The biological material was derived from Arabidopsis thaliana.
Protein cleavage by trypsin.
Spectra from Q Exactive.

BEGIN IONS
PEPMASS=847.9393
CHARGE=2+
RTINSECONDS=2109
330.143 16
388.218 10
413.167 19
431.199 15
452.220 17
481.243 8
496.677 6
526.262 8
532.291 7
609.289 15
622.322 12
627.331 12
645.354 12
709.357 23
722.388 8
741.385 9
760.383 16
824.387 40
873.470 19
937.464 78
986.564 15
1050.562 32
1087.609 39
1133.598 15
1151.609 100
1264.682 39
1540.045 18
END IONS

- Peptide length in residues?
  Residues: 16.

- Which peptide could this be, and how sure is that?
  - TNNTLTIIDSGIGM[+15.9949]TK	confident

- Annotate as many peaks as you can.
  y11 1151.609
y9 937.464
y8 824.387
y11-CH4SO 1087.609
y12 1264.682
y10 1050.562
y7 709.357
y9-CH4SO 873.470
y4 452.220
y8-CH4SO 760.383
b3 330.143
y11-H2O 1133.598
y6 622.322
y4-CH4SO 388.218
b7-NH3 741.385
b5-H2O 526.262